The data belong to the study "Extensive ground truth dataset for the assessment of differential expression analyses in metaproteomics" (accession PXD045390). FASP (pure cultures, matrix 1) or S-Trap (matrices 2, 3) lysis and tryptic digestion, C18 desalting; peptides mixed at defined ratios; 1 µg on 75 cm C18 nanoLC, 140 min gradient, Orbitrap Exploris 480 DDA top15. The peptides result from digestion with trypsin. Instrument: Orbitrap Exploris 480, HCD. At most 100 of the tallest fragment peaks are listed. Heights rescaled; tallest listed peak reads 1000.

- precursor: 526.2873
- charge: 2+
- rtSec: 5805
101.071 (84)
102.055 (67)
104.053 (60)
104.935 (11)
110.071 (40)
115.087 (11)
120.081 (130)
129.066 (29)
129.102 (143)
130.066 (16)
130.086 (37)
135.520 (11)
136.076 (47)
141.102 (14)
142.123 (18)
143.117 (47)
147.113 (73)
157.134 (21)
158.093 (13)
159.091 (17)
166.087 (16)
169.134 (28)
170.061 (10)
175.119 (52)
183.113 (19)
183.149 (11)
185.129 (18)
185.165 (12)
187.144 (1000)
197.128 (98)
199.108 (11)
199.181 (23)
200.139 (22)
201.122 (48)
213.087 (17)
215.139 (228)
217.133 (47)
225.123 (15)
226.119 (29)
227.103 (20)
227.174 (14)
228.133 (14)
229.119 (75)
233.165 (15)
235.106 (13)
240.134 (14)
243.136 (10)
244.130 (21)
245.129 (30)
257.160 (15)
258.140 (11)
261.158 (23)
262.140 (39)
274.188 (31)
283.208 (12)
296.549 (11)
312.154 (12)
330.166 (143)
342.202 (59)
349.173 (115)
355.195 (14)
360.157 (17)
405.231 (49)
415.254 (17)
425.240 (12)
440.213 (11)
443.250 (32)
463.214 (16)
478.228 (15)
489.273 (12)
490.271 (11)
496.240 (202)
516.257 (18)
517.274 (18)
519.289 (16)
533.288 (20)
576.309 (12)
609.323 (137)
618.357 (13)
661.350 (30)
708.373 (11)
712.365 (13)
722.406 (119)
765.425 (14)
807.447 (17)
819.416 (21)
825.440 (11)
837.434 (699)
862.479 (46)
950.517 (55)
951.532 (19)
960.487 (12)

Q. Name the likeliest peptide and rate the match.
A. TLDLIFSDK
Posterior probability: 99%

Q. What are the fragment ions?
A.
m/z 147.113: y1
m/z 262.140: y2
m/z 349.173: y3
m/z 496.240: y4
m/z 609.323: y5
m/z 722.406: y6
m/z 837.434: y7
m/z 950.517: y8
m/z 215.139: b2
m/z 330.166: b3
m/z 443.250: b4
m/z 129.102: y1-H2O
m/z 130.086: y1-NH3
m/z 244.130: y2-H2O
m/z 478.228: y4-H2O
m/z 819.416: y7-H2O
m/z 197.128: b2-H2O
m/z 312.154: b3-H2O
m/z 425.240: b4-H2O
m/z 187.144: a2
m/z 415.254: a4
m/z 199.181: internal LI-CO
m/z 201.122: internal LD-CO
m/z 227.174: internal LI
m/z 229.119: internal LD
m/z 233.165: internal IF-CO
m/z 235.106: internal FS
m/z 261.158: internal IF
m/z 342.202: internal LDL
m/z 489.273: internal DLIF
m/z 120.081: imm(F)

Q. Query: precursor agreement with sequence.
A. The error is +0.3 ppm relative to the theoretical m/z of 526.2871.

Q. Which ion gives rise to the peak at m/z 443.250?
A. m/z 443.250 is due to b4, that is, the first 4 residues (TLDL), charge 1+.

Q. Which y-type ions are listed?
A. y1, y2, y3, y4, y5, y6, y7 and y8.

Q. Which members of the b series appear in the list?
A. b2, b3 and b4.